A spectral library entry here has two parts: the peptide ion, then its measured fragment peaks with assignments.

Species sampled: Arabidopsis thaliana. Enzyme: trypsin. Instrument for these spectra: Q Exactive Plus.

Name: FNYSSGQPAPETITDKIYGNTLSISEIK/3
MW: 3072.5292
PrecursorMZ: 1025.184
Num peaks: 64
101.071 5 immonium Q
120.080 55 immonium F
129.102 12 y1-H2O
136.075 22 immonium Y
147.112 9 y1
169.097 5 internal-PA
175.119 4
186.089 5
199.179 5
204.087 4
217.095 11
227.172 6
234.123 10 a2
245.089 12 b2-NH3
250.118 6 internal-NY-CO
251.101 6 internal-YS
260.195 10 y2
262.117 100 b2
273.119 8 internal-SGQ
278.114 8 internal-NY
328.150 5 internal-PET
360.146 6 internal-SSGQ
380.155 6
395.190 6 internal-PAPE
412.180 5
425.180 23 b3
467.195 7
476.271 17 y4
495.191 6 b4-NH3
512.210 7 b4
523.217 6
581.227 5 b5-H2O
589.353 4 y5
591.312 4
656.269 6 b6
673.291 9
676.386 14 y6
749.292 5
750.285 4
766.295 5
767.293 9 b7-NH3
784.324 14 b7
789.457 4 y7
825.405 6
890.513 5 y8
898.486 6
953.507 6
1061.558 44 y19^2
1066.563 7
1145.606 57 y21^2
1201.140 5 y22-NH3^2
1201.615 6
1224.656 23 y11
1225.632 13
1229.644 5 y23-NH3^2
1238.143 10 y23^2
1238.630 11
1281.667 10 y24^2
1282.639 8
1325.173 11 y25^2
1337.708 8 y12
1338.732 6
1465.828 8 y13
1681.893 6 y15
Match confidence: almost certain, 99%

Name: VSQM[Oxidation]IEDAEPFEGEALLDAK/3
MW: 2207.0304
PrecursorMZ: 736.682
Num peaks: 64
101.070 18 immonium Q
102.055 55 immonium E
110.070 14
120.080 75 immonium F
129.102 66 y1-H2O
130.086 24 y1-NH3
136.075 72
147.111 51 y1
157.096 15
171.147 38
173.126 20
175.119 25
185.090 18
185.164 14
187.071 20
199.142 24
201.086 16
201.121 34 y2-NH3
216.097 38
217.131 100
218.150 46 y2
229.116 16
242.149 14
244.163 22
245.125 57
249.157 24
254.113 24
272.124 20
277.118 18
300.153 18 internal-LDA
314.171 41 internal-EAL
315.166 17 b3
331.174 27
333.172 39 y3
363.127 14
374.165 41
446.258 27 y4
461.245 14
462.196 23 b4
504.319 14
559.330 20
560.240 17
575.278 21 b5
595.302 49 y11^2
595.812 35
630.385 24 y6
648.307 22
747.356 15
816.430 88 y8
817.450 34
819.356 19 b7
832.443 14
890.387 17 b8
927.464 14 y9-H2O
945.493 69 y9
975.473 20
1001.482 29
1019.405 27
1046.521 17
1088.536 38
1092.534 30 y10
1093.560 21
1189.608 45 y11
1194.647 15
Match confidence: almost certain, 99%

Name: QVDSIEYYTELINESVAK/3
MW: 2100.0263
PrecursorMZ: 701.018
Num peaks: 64
101.071 14 a1
102.055 22 immonium E
120.065 19
120.080 26
129.102 26 y1-H2O
130.086 10 y1-NH3
136.075 100 immonium Y
147.112 16 y1
157.132 6
173.092 13
173.129 6
175.119 9
183.112 11
185.090 7
185.128 8
187.072 11
191.101 13
197.127 8
200.137 15 a2
201.122 10 y2-NH3
211.108 6 b2-NH3
213.085 6 internal-TE-H2O
215.139 10 internal-IE-CO
216.098 15 internal-NE-CO
218.149 13 y2
225.121 7 internal-IE-H2O
228.135 7 b2
231.098 9 internal-TE
242.150 22
243.131 18 internal-IE
244.090 9 internal-NE
247.107 6
254.112 7
286.175 6
300.154 16
325.147 6 b3-H2O
371.190 7
395.151 6
404.248 11 y4
412.180 6 b4-H2O
428.220 6
525.263 7 b5-H2O
533.295 6 y5
541.310 8
614.305 11
647.339 31 y6
654.293 10 b6-H2O
655.288 6 b6-NH3
672.315 12 b6
713.374 6
727.393 18
760.411 31 y7
761.426 10
798.434 19
799.457 6
817.349 7
835.380 8 b7
873.497 17 y8
1002.531 9 y9
1003.557 7
1013.517 25
1103.584 12 y10
1255.638 8
1256.666 6
Match confidence: almost certain, 99%

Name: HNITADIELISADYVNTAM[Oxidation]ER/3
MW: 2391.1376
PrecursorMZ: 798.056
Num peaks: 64
101.071 13
102.055 25 immonium E
110.071 31 immonium H
120.080 66
129.102 48
130.065 12
130.086 17
136.075 100 immonium Y
143.117 11
147.111 35
159.091 14
169.133 9
173.127 9
175.119 29 y1
183.111 11
183.149 21
185.164 12
187.144 19
197.126 10
199.180 12
201.122 25
204.134 9
211.142 18
215.138 19
227.101 10
228.134 9
229.118 11
243.130 13
244.163 9
252.108 9 b2
274.099 13
296.197 10
447.720 16 b8^2
451.198 10 y3
482.307 21
504.263 13 b9^2
522.229 10 y4
630.353 10
652.305 25 b6
673.322 17 y6-CH4SO
713.421 14
716.394 22
737.312 29 y6
765.388 21 b7
772.381 12
793.407 12
836.396 25 y7
837.382 9
876.464 9
894.432 81 b8
895.424 33
896.445 19
998.546 13
999.430 14
1007.513 50 b9
1017.504 10
1050.489 11 y9-CH4SO
1114.481 20 y9
1120.610 12 b10
1121.525 14 y10-CH4SO
1186.537 10
1208.531 12
1272.565 19 y11
1273.547 12
Match confidence: almost certain, 99%

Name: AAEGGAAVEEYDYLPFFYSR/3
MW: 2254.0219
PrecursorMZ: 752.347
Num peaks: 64
101.071 2
102.055 5 immonium E
115.087 6 a2
119.050 5
120.080 19 immonium F
129.102 12
136.075 92 immonium Y
143.080 6 b2
143.118 3
147.112 4
159.091 3
169.133 4
173.127 5
175.119 11 y1
183.150 3 internal-LP-CO
185.164 4
186.087 3 internal-GGA
197.127 6
199.180 2
201.122 7 internal-VE-CO
211.142 3 internal-LP
215.137 3
217.132 13
223.107 2 internal-YS-CO
229.116 3 internal-VE
245.126 13 y2-NH3
249.124 3
249.158 3
251.101 5 internal-YS
257.126 3 internal-GGAA
259.091 4 internal-EE
262.150 4 y2
272.172 15
279.099 8 internal-YD
356.188 2
368.156 4 b5-H2O
386.168 3 b5
392.197 4 internal-PFF
408.702 12 y6^2
425.214 7 y3
439.190 3 b6-H2O
457.203 7 b6
485.231 2
500.240 3
528.232 9 b7
556.272 4
572.282 17 y4
609.295 3 b8-H2O
614.276 2
627.303 12 b8
628.318 3
719.347 14 y5
756.352 6 b9
798.392 3 y6-H2O
799.374 4 y6-NH3
816.409 100 y6
885.400 5 b10
929.488 8 y7
970.516 3
1092.545 5 y8
1093.569 4
1163.467 11 b12
1164.487 5
1207.591 4 y9
Match confidence: almost certain, 99%